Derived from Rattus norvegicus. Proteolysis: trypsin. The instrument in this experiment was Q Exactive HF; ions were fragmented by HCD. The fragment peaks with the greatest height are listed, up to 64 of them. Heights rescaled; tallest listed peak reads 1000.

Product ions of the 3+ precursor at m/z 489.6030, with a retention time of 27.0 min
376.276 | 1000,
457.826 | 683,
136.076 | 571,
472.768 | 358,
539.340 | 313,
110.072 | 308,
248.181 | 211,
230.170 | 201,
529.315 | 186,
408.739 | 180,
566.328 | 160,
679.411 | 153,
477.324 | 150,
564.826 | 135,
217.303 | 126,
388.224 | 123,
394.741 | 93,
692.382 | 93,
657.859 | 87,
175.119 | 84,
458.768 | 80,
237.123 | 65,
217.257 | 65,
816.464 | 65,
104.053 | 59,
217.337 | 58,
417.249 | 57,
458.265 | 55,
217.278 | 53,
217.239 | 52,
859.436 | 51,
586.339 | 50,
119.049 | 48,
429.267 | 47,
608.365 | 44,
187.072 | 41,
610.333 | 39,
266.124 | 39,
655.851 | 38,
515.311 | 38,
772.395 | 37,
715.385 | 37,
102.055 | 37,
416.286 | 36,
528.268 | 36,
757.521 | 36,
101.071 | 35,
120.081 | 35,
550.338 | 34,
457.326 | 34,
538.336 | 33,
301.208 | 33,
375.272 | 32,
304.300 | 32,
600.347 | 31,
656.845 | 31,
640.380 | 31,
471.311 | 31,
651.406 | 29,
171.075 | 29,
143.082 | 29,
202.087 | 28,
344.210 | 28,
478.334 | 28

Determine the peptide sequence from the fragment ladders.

The 3+ precursor ion, m/z 489.6030, has neutral mass 1465.787 Da.

y series, C-terminal end first, starting from the mass of water plus a proton (19.018):
y1 376.276: +357.258 = K(+229.16)
y2 477.324: +101.048 = T
y3 608.365: +131.041 = M
Last y ion to MH+: 858.43 = a gap (residues unknown)

b series read N-terminus first; origin at a proton (1.007):
b? 529.315: +528.308 = a gap, perhaps L/I + W, after taking off the terminal +229.16
b? 586.339: +57.024 = G
b? 715.385: +129.046 = E
b? 772.395: +57.010 = G
b? 859.436: +87.041 = S
Going from the last b ion to the whole peptide (MH+ minus water): 589.35 = a gap (residues unknown)

Result: (528.308 Da)GEGSMTK[TMT6plex], incomplete where a mass is shown.

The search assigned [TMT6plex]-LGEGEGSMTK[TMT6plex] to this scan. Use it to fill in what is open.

- [TMT6plex]-LGE: calculated 528.311, observed 528.308
Whole peptide: calculated 1465.785 Da, measured 1465.787.

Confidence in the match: 0.99
Matched peaks: imm(E) 102.055 | imm(M) 104.053 | intact tag 230.170 | y(1) 376.276 | y(2) 477.324 | b(3) 529.315 | b(4) 586.339 | y(3) 608.365 | b(5) 715.385 | b(6) 772.395 | b(7) 859.436